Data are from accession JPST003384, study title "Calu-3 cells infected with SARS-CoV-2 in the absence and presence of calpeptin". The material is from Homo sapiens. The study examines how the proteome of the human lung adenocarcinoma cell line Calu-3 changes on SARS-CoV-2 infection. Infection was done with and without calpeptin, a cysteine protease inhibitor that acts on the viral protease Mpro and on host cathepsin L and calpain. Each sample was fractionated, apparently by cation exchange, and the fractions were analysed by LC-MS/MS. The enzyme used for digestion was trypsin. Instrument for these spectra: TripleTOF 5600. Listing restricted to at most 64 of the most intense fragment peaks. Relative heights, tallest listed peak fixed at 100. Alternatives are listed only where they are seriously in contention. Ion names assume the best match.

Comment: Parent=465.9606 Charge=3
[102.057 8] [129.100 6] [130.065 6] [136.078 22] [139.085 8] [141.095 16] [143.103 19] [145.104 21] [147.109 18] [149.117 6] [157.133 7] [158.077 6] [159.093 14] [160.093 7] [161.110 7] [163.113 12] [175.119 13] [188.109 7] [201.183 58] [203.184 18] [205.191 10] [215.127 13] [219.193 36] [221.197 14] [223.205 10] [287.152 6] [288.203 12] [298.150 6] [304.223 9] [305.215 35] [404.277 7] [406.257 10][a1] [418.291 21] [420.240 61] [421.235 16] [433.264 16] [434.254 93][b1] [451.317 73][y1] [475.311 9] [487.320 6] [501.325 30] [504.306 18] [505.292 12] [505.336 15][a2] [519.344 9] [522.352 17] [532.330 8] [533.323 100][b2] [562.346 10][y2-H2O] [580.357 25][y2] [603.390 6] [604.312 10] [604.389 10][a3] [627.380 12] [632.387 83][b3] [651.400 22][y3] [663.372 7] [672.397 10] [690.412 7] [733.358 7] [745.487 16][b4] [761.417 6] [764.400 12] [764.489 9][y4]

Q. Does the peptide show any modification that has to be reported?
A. Yep: an iTRAQ 8-plex tag on the N-terminus and an iTRAQ 8-plex tag on K7.

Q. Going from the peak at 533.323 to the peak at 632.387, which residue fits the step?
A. With a residue mass of 99.068, valine (V) matches the gap of 99.064.

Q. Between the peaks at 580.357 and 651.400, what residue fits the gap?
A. For a gap of 71.043, the match is alanine (A), with residue mass 71.037.

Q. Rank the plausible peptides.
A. [iTRAQ8plex]-EVVLAEK[iTRAQ8plex], high, 90%

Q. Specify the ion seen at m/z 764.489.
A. The signal at m/z 764.489 corresponds to y4, namely the last 4 residues (LAEK), charge 1+.

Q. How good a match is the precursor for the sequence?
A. Error +0.4 ppm vs. calculated m/z 465.9604.